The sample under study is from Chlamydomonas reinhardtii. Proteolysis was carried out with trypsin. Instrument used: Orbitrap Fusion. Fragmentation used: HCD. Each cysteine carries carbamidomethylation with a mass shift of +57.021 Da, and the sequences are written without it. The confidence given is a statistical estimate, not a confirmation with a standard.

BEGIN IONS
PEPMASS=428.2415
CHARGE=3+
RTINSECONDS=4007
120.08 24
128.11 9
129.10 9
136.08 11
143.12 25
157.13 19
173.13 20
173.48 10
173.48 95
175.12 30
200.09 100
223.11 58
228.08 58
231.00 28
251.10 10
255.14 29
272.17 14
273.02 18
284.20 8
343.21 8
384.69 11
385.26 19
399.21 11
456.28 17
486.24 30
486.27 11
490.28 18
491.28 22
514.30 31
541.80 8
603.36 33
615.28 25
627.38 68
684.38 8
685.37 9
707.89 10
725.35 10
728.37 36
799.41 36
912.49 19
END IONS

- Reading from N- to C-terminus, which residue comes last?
  R = arginine.

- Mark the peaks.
  y(6) (728.37), y(7) (799.41), y(4) (486.24), y(1) (175.12), y(5) (615.28), a(2) (173.13), y(8) (912.49), y(3) (399.21), y(10) 2+ (541.80), GIL internal (284.20)

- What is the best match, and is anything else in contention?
  VTGILALESSHR - near certain, 99%